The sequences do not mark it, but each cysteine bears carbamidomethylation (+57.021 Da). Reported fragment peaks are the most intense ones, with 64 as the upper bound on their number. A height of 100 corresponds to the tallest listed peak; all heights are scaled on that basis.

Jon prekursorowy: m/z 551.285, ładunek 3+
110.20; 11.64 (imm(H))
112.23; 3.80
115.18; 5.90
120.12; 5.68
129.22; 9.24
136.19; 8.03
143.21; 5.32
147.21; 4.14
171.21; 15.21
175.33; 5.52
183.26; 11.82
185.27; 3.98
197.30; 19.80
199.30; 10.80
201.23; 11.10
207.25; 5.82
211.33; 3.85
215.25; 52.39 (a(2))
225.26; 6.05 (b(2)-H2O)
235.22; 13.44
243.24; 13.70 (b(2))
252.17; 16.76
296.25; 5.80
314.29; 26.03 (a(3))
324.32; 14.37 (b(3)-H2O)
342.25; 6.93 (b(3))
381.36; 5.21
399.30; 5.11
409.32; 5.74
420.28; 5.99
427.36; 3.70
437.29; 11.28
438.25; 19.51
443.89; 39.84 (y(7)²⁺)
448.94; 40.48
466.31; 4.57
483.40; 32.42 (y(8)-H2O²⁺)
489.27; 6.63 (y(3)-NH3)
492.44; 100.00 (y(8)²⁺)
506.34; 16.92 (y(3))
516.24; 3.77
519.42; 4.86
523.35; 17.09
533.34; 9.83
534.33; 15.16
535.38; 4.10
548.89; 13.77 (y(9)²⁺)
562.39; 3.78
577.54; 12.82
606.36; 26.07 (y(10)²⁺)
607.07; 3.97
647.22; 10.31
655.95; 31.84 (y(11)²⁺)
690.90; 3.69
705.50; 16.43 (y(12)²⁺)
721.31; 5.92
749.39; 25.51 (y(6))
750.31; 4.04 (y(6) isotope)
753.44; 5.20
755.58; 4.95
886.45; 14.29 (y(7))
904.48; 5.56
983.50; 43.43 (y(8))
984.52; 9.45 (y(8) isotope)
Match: EIVVDIPHGDAW[Dioxidation]LR (fairly confident, 85%); else anything else (doubtful, 15%)
Modified residues: dioxidation on W12
Molecular formula: C74H114N20O23
Calculated monoisotopic mass: 1650.8366 Da
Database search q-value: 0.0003
Precursor neutral mass: 1650.833 Da
Order not fixed by the main ion series: E1-I2, G9-A11, W12-R14

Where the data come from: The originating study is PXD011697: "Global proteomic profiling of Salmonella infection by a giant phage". Recorded for this sample: organism: Salmonella enterica serovar Typhimurium; material: cells; medium: M9CA medium with glucose. Cleavage enzyme: trypsin. Data acquired on Orbitrap Fusion Lumos. Fragment masses are of low resolution, good to about 0.5 m/z.